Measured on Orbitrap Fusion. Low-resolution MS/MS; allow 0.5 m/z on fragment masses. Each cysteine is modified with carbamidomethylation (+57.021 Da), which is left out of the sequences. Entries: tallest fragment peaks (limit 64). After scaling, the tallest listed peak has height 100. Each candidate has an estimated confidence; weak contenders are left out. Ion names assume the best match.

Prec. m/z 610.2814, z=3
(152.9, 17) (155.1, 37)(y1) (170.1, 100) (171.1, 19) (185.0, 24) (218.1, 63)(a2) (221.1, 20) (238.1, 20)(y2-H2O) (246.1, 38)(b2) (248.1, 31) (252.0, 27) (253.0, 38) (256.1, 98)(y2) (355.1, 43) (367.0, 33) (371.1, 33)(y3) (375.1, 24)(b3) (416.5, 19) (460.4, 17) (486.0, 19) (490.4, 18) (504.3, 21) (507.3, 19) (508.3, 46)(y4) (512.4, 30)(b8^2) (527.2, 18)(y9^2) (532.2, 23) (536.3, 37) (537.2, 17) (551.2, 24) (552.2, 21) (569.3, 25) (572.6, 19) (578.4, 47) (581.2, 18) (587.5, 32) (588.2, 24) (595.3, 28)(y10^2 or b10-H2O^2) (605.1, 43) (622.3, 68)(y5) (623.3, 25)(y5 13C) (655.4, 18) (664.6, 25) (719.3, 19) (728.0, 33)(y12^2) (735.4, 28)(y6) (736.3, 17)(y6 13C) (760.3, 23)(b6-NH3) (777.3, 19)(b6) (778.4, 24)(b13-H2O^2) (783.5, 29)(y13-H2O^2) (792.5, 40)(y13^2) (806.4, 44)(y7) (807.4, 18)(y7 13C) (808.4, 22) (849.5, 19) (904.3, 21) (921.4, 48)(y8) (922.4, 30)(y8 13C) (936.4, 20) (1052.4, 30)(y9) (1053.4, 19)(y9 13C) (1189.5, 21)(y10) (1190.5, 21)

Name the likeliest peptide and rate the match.
NMEK(+8)EHMDAINHDTK(+8) [99%]

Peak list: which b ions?
b2, b3, b6 and b8.